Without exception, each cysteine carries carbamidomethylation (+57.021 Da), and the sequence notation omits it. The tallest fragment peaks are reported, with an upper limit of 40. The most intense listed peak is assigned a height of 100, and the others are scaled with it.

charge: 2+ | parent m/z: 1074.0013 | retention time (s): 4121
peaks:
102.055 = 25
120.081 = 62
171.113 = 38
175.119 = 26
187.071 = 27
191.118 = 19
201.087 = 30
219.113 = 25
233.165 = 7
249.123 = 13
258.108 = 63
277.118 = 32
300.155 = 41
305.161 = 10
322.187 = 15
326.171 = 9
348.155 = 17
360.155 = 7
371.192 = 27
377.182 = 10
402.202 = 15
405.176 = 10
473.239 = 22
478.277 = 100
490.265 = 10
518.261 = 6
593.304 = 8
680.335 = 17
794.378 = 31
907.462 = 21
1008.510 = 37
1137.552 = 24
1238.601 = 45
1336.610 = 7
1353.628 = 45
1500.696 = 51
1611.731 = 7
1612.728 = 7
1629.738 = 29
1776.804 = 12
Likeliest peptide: LGEAFEFDTETLNSDGVFR
Confidence in the match: secure, 99%
Mods: none
Chemical formula: C95H139N23O34
Calculated mass: 2145.9855 Da
Precursor error: +1.2 ppm
Matched intensity: 93%
Bond coverage: 16 of 18
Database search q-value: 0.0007
Organism: Synechococcus elongatus
Neutral mass: 2145.988 Da
Termini: one end was not made by the enzyme
Order taken from the database: L1-G2, G16-V17
Assigned peaks: 175.12 [y1]; 322.19 [y2]; 478.28 [y4]; 593.30 [y5]; 680.34 [y6]; 907.46 [y8]; 1008.51 [y9]; 1137.55 [y10]; 1238.60 [y11]; 1500.70 [y13]; 1629.74 [y14]; 1776.80 [y15]; 171.11 [b2]; 300.16 [b3]; 371.19 [b4]; 518.26 [b5]; 794.38 [b7]; 1353.63 [b12]; 305.16 [y2-NH3]; 1336.61 [y12-NH3]; 1611.73 [y14-H2O]; 490.27 [a5]; 187.07 [internal-GE]; 191.12 [internal-AF-CO]; 201.09 [internal-EA]; 219.11 [internal-AF]; 249.12 [internal-FE-CO]; 258.11 [internal-GEA]; 277.12 [internal-FE]; 348.16 [internal-EAF]; 405.18 [internal-GEAF]; 102.06 [imm(E)]; 120.08 [imm(F)]; 1612.73 [y14-H2O M+1]

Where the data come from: The material is from Synechococcus elongatus PCC 7942 = FACHB-805. The study examines how thylakoid membranes and photosynthetic complexes are formed in the cyanobacterium Synechococcus elongatus PCC 7942. Thylakoid biogenesis was modulated by light: cultures were grown 14 days under growth light or high light, then the high-light culture was moved to low light for 5 days. Thylakoid membrane proteomes were compared across these stages by label-free quantification. Sample conditions: strain: PCC 7942; material: isolated thylakoid membranes; genotype: wild type; medium: BG11; treatment: growth light (40 µmol photons m-2 s-1); time: 14 days. Peptides were generated by digestion with trypsin. Source instrument: Q Exactive.